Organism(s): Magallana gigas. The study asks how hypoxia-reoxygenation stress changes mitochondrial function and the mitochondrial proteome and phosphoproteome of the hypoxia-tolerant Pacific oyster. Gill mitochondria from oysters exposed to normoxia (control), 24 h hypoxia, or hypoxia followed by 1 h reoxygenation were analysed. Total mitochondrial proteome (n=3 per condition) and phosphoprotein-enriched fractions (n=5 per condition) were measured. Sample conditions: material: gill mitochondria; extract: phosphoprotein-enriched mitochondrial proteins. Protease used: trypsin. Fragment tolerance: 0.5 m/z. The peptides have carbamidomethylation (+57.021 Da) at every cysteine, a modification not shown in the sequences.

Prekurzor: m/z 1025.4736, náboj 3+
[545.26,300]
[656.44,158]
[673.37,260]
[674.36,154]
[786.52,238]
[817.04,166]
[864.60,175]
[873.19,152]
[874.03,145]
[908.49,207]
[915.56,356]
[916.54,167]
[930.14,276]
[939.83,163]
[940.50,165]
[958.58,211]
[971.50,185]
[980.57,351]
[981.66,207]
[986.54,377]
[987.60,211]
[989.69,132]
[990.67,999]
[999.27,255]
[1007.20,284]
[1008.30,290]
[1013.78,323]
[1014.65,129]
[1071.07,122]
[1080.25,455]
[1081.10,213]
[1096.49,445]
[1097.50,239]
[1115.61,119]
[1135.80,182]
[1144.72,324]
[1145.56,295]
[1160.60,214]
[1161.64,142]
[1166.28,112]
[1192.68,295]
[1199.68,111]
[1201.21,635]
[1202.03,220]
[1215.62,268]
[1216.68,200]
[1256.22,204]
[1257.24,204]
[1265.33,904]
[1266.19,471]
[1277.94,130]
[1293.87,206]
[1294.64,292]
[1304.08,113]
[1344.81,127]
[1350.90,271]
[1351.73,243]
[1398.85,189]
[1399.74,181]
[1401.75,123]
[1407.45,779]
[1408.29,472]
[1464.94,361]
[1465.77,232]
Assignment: SMDPENAEHDVYDELLTQAEIQGNINK isolated at M+1
P(correct): 70%
Close rivals: SMDPENAEHDVYDELLTQ[Deamidated]AEIQGNINK (20%)
Either deamidation, or the instrument picked a heavier isotope.
Peaks accounted for for the first candidate: 545.26: y5, 673.37: y6, 786.52: y7, 915.56: y8, 986.54: y9, 1215.62: y11, 817.04: b14++, 930.14: b16++, 980.57: b17++, 1080.25: b19++, 1144.72: b20++, 1201.21: b21++, 1265.33: b22++, 1293.87: b23++, 1350.90: b24++, 1407.45: b25++, 971.50: b17-H2O++, 1071.07: b19-H2O++, 1256.22: b22-H2O++, 916.54: y8 iso1, 987.60: y9 iso1, 1216.68: y11 iso1